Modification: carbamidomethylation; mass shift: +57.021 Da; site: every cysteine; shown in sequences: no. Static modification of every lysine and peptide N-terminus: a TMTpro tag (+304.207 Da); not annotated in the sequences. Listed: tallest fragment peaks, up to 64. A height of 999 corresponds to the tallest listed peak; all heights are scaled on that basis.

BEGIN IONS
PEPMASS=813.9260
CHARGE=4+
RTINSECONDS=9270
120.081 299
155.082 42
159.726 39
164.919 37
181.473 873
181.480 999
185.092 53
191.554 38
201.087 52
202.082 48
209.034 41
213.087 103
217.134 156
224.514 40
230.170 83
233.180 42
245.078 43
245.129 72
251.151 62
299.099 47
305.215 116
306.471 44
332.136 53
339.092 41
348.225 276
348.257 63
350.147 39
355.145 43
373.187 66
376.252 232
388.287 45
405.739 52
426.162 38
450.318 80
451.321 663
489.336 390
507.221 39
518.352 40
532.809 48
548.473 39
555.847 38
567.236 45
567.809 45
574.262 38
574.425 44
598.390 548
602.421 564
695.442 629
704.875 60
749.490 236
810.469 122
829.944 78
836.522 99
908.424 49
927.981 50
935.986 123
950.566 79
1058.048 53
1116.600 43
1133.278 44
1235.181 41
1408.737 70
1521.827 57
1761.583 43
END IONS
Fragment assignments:
- Imm-F, 120.081
- internal PD-CO, 185.092
- internal AE, 201.087
- internal SN, 202.082
- internal PD, 213.087
- internal PF-CO, 217.134
- internal ED, 245.078
- internal PF, 245.129
- internal LH, 251.151
- whole tag, 305.215
- y3^2, 348.225
- a1, 348.257
- internal HPD, 350.147
- internal PFQ, 373.187
- b1, 376.252
- y4^2, 405.739
- y1, 451.321
- b2, 489.336
- a3, 574.425
- y2, 598.390
- b3, 602.421
- y3, 695.442
- b4, 749.490
- y4, 810.469
- b12^2, 829.944
- b5, 836.522
- b14^2, 935.986
- b6, 950.566
- b16^2, 1058.048
- b10, 1408.737
- b11, 1521.827
First choice: ALLFSNNSQELHPDPFQAEDPFK
Chance of being right: 0.99
Calculated monoisotopic mass: 3251.6748 Da
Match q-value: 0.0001
Protein match: Epidermal growth factor receptor substrate 15-like 1 (Eps15l1, Q60902)
Neutral mass: 3251.675 Da
Order taken from the database: N7-E10, P13-D14, P15-F16, Q17-E19

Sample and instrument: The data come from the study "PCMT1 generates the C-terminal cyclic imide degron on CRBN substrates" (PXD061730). Organisms in this study: Homo sapiens and Mus musculus. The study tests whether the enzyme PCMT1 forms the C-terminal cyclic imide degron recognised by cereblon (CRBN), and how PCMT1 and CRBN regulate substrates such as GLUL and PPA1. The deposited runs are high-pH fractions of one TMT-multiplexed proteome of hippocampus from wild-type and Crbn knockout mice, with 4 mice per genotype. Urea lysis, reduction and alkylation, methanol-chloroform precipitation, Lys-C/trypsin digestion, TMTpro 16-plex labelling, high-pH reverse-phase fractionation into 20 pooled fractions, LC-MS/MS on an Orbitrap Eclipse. Conditions of this sample: run type: fraction series; material: hippocampus; tmt channels: wild type and Crbn knockout mice (4 each); fraction: 14. Cleavage enzyme: trypsin. Which instrument and fragmentation? Orbitrap Eclipse and HCD.